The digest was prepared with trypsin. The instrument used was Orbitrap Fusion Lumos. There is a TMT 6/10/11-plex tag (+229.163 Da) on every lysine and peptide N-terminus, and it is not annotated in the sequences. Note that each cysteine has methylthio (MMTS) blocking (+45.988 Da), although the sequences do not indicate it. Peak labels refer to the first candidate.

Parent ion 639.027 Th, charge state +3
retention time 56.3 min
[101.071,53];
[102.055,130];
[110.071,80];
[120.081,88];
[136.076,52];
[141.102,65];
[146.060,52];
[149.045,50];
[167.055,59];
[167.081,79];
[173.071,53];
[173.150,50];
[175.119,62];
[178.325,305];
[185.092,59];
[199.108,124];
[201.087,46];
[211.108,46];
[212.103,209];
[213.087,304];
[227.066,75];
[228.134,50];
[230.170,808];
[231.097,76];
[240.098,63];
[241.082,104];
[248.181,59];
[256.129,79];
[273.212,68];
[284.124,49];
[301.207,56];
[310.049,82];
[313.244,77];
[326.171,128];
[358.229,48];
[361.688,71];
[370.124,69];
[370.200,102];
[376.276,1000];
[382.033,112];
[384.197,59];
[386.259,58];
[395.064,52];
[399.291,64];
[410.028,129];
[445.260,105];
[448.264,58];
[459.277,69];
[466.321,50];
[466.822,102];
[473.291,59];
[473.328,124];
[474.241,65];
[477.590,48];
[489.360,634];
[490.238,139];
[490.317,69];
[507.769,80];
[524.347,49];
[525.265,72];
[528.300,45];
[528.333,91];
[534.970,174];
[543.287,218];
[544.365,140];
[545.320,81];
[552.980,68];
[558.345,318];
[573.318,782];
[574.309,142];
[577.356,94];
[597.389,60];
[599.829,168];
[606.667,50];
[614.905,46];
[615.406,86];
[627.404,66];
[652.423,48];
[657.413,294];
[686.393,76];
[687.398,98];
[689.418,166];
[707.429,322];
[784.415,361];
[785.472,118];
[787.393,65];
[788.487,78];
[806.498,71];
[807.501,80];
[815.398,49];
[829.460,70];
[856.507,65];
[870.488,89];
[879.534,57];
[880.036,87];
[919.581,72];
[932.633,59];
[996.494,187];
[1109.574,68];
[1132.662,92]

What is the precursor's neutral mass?
1914.059 Da, from (m/z − 1.00728) × 3.

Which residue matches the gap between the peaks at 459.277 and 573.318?
Between the peaks lies a gap of 114.041, matching asparagine (N), for which the residue mass is 114.043.

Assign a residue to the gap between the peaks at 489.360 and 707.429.
Observed difference: 218.069. Matching residue: tryptophan (W) with dioxidation. Residue mass: 218.069.

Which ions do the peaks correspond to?
376.28 → y1
230.17 → cleaved tag
573.32 → b4
489.36 → y2
784.42 → b6
707.43 → y3
996.49 → b8
689.42 → y3-H2O
326.17 → internal PDI
545.32 → a4
788.49 → y4-H2O
919.58 → y5
806.50 → y4
459.28 → b3
273.21 → a1
1109.57 → b9
301.21 → b1

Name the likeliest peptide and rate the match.
  ATGNPNPDIVW(diox)LK 90%

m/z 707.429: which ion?
What appears at m/z 707.429 is y3, namely the last 3 residues (WLK), charge 1+.

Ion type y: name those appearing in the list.
y1, y2, y3, y4 and y5.

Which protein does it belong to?
Titin (Ttn, A2ASS6), residues 1585 to 1597.

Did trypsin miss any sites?
No.